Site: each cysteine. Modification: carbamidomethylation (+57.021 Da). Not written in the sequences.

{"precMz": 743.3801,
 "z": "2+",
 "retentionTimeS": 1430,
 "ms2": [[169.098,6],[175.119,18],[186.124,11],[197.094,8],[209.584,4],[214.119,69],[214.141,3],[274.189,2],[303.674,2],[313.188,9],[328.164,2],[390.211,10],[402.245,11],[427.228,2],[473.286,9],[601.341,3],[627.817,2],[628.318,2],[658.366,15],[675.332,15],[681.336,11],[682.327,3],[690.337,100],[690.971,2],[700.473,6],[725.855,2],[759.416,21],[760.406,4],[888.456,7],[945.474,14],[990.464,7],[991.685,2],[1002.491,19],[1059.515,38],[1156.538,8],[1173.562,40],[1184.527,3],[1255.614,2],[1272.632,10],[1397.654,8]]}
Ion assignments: y1 = 175.119, y2 = 274.189, y4 = 402.245, y5 = 473.286, y6 = 601.341, y7 = 658.366, y8 = 759.416, y9 = 888.456, y10 = 945.474, y11 = 1002.491, y12 = 1059.515, y13 = 1173.562, y14 = 1272.632, b2 = 214.119, b3 = 313.188, b4 = 427.228, y13-NH3 = 1156.538, y14-NH3 = 1255.614, y14-H2O++ = 627.817, b2-NH3 = 197.094, a2 = 186.124, int(NVN) = 328.164, y14-H2O++ isotope = 628.318
Match: VNVNGGGETGQAGAVR (very high)
Elemental formula: C59H100N22O23 | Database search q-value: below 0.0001 | Neutral mass: 1484.746 Da | Order taken from the database: V1-N2, G13-A14

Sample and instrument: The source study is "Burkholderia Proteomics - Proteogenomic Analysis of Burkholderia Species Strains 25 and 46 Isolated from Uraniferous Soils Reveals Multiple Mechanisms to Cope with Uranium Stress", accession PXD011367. Sample species: Burkholderia sp. H5.7(2011). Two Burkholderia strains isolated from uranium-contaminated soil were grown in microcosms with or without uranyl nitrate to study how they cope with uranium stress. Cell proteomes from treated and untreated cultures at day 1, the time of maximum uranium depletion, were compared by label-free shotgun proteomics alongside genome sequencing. The sample: strain: SRS-46; genome: SAMN08567954; material: cells; treatment: untreated (no uranium); dose: 0 µM uranium; time: 1 day; medium: 4 M medium with 0.04% yeast extract. The peptides come from proteins digested with trypsin. Note that the instrument was Q Exactive.